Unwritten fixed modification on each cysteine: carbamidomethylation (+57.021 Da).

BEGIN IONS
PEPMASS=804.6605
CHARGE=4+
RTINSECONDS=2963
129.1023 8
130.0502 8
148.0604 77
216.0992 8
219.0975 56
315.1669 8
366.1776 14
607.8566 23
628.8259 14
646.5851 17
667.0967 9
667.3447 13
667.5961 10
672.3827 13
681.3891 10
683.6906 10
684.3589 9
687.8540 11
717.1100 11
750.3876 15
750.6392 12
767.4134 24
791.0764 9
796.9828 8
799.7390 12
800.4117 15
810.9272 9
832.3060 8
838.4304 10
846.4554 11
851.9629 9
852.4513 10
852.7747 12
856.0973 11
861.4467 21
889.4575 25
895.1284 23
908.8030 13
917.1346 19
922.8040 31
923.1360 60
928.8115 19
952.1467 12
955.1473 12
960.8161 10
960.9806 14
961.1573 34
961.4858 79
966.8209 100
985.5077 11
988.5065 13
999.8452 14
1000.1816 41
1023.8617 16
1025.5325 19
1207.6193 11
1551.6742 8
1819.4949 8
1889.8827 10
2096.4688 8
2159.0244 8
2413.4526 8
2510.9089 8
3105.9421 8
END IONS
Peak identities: 966.8209 (b27+++), 148.0604 (y1), 219.0975 (y2), 1000.1816 (b28+++ isotope), 767.4134 (b13++), 607.8566 (b10++), 895.1284 (b25+++), 861.4467 (b24+++), 928.8115 (b26+++), 800.4117 (parent-NH3++++), 366.1776 (int(PGPN)), 960.9806 (b17++), 999.8452 (b28+++), 672.3827 (b11-H2O++), 846.4554 (b15++), 1207.6193 (b22++), 681.3891 (b11++), 683.6906 (b18+++), 810.9272 (b14++), 315.1669 (int(TNV)), 130.0502 (y1-H2O)
Call: DIAKRKTWSKFGDSANDKPGPNPATTNVAE
Assignment confidence: 0.90
Mods: none
Formula: C139H219N41O47
Calculated monoisotopic mass: 3214.6007 Da
Precursor mass error: +3.8 ppm
Matched intensity: 45%
Backbone bonds with an ion: 14 of 29
From protein: Eukaryotic translation initiation factor 3 subunit G (LOC113494963, A0A7E5VLY5)
Protein's organism: Trichoplusia ni
Order taken from the database: D1-K10, G12-D13, N16-D17, P19-N22, P23-A24

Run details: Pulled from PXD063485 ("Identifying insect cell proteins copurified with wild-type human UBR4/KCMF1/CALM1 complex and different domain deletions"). Source organism: Trichoplusia ni. The protease here was Asp-N. Instrument: Orbitrap Exploris 480 (fragmentation by HCD).